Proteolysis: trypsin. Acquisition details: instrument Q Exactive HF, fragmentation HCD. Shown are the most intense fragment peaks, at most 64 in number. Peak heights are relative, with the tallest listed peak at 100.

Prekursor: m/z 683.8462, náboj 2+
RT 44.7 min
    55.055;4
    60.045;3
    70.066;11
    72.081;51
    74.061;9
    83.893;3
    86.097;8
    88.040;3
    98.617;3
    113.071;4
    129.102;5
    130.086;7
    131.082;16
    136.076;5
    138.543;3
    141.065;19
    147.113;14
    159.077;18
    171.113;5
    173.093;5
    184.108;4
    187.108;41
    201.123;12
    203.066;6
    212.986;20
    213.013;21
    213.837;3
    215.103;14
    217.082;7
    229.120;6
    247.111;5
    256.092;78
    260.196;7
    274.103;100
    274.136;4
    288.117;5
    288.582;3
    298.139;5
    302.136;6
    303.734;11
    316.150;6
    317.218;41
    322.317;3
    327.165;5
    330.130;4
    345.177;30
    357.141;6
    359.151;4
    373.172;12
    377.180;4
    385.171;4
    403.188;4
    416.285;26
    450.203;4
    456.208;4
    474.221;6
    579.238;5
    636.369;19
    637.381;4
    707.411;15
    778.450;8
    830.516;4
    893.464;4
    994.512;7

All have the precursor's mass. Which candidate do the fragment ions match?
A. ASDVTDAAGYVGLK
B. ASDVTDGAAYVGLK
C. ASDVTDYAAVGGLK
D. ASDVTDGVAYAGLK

It's A: ASDVTDAAGYVGLK.

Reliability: 0.99
Identified fragments: [(60.045, "imm S"), (72.081, "imm V"), (74.061, "imm T"), (86.097, "imm L/I"), (88.040, "imm D"), (129.102, "y1-H2O"), (130.086, "y1-NH3"), (131.082, "a2"), (136.076, "imm Y"), (141.065, "b2-H2O"), (147.113, "y1"), (159.077, "b2"), (171.113, "int GL"), (187.108, "int DV-CO"), (201.123, "int VT"), (203.066, "int SD"), (215.103, "int DV"), (217.082, "int TD"), (256.092, "b3-H2O"), (260.196, "y2"), (274.103, "b3"), (288.117, "int TDA"), (298.139, "int DVT-H2O"), (302.136, "int SDV"), (316.150, "int DVT"), (317.218, "y3"), (345.177, "a4"), (373.172, "b4"), (377.180, "int GYVG"), (416.285, "y4"), (456.208, "b5-H2O"), (474.221, "b5"), (636.369, "y6"), (707.411, "y7"), (778.450, "y8"), (893.464, "y9"), (994.512, "y10")]